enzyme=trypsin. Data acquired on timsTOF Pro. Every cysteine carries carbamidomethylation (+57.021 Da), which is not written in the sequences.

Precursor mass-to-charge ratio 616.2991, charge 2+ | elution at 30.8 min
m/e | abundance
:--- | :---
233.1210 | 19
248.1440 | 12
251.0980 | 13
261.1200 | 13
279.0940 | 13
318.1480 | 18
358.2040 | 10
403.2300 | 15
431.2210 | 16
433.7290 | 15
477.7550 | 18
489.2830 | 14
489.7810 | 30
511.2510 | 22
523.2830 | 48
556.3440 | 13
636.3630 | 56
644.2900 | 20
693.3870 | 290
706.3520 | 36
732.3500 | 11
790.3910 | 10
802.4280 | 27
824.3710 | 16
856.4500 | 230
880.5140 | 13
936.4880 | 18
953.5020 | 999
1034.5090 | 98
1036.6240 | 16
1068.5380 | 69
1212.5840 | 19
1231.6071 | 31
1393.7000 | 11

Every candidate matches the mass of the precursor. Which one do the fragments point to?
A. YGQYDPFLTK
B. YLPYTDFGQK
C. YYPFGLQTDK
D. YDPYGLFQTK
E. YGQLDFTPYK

Best fit: D
Count of matched b and y ions: 1 for A, 1 for B, 1 for C, 6 for D and 1 for E.

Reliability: 99%
Fragment ions:
251.0980  a2
261.1200  int PY
279.0940  b2
358.2040  y3-18
523.2830  y4
636.3630  y5
693.3870  y6
706.3520  int PYGLFQ
856.4500  y7
953.5020  y8